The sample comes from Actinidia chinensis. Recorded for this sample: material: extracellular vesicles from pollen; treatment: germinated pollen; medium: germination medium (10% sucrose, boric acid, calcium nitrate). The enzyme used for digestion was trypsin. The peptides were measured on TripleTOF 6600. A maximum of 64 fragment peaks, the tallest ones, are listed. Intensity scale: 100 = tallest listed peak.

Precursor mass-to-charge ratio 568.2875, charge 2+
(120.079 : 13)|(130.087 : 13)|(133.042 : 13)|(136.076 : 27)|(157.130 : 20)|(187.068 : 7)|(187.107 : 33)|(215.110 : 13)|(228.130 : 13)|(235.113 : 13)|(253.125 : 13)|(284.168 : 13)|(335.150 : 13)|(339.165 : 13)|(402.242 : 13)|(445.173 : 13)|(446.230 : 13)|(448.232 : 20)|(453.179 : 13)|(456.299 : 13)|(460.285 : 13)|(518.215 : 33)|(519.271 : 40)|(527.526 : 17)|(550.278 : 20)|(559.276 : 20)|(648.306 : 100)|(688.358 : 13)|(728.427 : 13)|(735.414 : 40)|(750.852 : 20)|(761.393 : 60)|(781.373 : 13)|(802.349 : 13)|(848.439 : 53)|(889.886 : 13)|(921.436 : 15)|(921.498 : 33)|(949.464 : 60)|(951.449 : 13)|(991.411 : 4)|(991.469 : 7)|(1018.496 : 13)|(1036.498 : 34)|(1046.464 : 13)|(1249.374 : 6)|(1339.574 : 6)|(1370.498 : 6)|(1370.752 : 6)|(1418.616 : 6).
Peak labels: 133.04 Imm-C(cam), 187.11 b2+, 335.15 y2+, 448.23 y3+, 519.27 y4+, 559.28 precursor-H2O++, 648.31 y5+, 688.36 b7+, 761.39 y6+, 848.44 y7+, 949.46 y8+, 1018.50 y9-H2O+, 1036.50 y9+
Peptide: VSTSIEALC(cam)R
Confidence: 0.90
Elemental formula: C46H82N14O17S | Intensity explained: 47% | Backbone bonds with an ion: 8 of 9 | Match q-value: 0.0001 | Residues whose order the peaks leave open: C9-R10